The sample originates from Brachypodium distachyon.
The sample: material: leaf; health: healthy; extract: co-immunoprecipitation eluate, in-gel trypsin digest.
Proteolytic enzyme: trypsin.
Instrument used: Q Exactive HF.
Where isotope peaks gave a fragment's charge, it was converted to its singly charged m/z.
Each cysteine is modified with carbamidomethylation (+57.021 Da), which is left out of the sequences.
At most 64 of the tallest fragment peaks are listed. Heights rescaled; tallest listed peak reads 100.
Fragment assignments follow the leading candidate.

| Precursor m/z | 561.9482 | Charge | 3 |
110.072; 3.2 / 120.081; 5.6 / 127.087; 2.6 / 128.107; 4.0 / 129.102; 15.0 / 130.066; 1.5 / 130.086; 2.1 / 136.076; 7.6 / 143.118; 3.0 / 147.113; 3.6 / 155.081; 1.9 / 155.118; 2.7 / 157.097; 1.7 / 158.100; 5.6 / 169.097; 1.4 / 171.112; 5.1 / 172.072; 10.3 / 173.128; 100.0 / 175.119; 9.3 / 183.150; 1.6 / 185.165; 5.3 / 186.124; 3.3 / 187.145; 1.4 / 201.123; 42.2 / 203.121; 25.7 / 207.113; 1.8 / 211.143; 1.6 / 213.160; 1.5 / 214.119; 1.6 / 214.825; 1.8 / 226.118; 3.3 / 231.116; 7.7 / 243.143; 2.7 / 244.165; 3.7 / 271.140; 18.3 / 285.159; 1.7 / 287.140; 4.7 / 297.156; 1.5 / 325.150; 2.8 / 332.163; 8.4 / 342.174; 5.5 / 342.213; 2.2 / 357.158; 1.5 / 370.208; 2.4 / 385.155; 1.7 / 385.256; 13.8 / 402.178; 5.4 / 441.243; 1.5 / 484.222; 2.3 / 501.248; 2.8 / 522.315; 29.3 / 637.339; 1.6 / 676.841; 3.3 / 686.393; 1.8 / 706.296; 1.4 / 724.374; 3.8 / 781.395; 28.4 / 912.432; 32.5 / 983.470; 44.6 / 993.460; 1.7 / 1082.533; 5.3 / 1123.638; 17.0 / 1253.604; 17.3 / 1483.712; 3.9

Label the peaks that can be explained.
175.119 → y(1)
385.256 → y(3)
522.315 → y(4)
637.339 → y(5)
724.374 → y(6)
781.395 → y(7)
912.432 → y(8)
983.470 → y(9)
1082.533 → y(10)
1253.604 → y(12)
676.841 → y(13)²⁺
1483.712 → y(14)
201.123 → b(2)
332.163 → b(3)
173.128 → a(2)
129.102 → VG-CO internal
143.118 → VA-CO internal
157.097 → VG internal
171.112 → VA internal
172.072 → GN internal
183.150 → PI-CO internal
186.124 → NV-CO internal
203.121 → VM-CO internal
211.143 → PI internal
214.119 → NV internal
231.116 → VM internal
271.140 → VGN internal
342.174 → GNVA internal
370.208 → VGNV internal
402.178 → MVGN internal
110.072 → immonium H

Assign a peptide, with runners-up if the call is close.
TVMVGNVAMGSDHPIR, high